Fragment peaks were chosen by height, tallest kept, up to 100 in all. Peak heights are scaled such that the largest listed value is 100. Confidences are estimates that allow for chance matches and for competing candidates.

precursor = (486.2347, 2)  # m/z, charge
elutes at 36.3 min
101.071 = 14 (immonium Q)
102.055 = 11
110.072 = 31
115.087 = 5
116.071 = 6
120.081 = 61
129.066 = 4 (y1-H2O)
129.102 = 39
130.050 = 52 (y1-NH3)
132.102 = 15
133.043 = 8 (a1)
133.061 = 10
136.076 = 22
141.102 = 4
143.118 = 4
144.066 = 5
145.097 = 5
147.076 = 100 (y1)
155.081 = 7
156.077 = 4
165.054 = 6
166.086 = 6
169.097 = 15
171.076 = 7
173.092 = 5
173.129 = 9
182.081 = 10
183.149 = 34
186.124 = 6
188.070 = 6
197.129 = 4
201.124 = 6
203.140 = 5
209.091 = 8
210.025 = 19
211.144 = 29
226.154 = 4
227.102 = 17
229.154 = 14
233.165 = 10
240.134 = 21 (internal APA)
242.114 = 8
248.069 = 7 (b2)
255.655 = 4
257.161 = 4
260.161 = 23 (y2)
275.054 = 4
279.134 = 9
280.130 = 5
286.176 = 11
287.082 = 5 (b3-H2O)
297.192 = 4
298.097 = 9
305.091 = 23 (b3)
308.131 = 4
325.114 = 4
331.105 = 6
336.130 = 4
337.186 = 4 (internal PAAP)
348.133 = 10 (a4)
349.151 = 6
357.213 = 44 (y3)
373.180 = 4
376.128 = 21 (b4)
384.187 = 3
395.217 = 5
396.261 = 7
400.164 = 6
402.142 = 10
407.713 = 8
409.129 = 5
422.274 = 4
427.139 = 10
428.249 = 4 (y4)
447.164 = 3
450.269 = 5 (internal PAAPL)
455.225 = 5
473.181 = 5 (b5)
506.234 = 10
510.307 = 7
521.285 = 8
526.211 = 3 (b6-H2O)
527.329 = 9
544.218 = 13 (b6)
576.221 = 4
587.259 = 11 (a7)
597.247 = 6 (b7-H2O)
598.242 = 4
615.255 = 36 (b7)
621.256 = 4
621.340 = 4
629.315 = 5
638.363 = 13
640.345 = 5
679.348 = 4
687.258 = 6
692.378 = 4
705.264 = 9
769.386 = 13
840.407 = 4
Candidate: C[Carbamidomethyl]SGAPAAPLQ, probability 0.99
Chemical formula: C40H66N12O14S | Monoisotopic mass: 970.4542 Da | Precursor mass error: +0.6 ppm | Intensity explained: 37% | Bonds covered: 8 of 9 | From protein: Calcium/calmodulin-dependent protein kinase type II subunit gamma (CAMK2G, Q13555) | Taxon: Homo sapiens | Cleavage: one end was not made by the enzyme

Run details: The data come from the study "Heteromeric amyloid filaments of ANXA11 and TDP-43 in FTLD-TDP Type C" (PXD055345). Source organism: Homo sapiens. Experimental condition: material: prefrontal cortex, sarkosyl-insoluble filament extract; clinical group: FTLD-TDP type C; extract: sarkosyl-insoluble, chymotrypsin digest; fraction: 1. Protease: chymotrypsin. Precursors were fragmented using HCD; instrument: Q Exactive Plus.